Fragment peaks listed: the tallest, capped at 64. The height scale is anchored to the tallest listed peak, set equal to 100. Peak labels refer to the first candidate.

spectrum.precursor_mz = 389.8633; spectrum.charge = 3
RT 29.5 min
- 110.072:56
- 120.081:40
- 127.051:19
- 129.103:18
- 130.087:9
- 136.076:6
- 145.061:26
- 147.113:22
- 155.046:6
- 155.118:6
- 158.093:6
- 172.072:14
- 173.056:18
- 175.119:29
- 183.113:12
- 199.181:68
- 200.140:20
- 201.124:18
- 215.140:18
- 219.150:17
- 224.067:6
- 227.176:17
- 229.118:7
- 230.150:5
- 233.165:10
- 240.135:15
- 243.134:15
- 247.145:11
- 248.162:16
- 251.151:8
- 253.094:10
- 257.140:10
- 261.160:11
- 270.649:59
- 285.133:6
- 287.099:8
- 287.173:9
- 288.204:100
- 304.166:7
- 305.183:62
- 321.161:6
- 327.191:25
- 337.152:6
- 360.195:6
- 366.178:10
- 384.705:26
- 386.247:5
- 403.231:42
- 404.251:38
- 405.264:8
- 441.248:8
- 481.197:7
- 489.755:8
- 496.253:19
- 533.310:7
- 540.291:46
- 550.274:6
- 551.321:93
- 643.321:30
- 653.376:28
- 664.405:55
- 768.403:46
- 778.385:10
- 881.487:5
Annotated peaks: y1+ 175.12 | y2+ 288.20 | y3+ 403.23 | y4+ 540.29 | y4++ 270.65 | y5+ 653.38 | y5++ 327.19 | y6+ 768.40 | y6++ 384.71 | y7+ 881.49 | y7++ 441.25 | b2+ 173.06 | b3+ 287.10 | y1-NH3+ 158.09 | y8-NH3++ 489.76 | b2-H2O+ 155.05 | a2+ 145.06 | internal DLH 366.18 | Imm-H 110.07
Leading candidate: N[Deamidated]GNIDLHDLR
Match confidence: leaning
Not ruled out: NGN[Deamidated]IDLHDLR (doubtful)
Too few site-determining ions to place the modification firmly.
Observed mass: 1166.568 Da

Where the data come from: Digested with trypsin. Note that the data were acquired on Orbitrap Fusion Lumos with HCD fragmentation.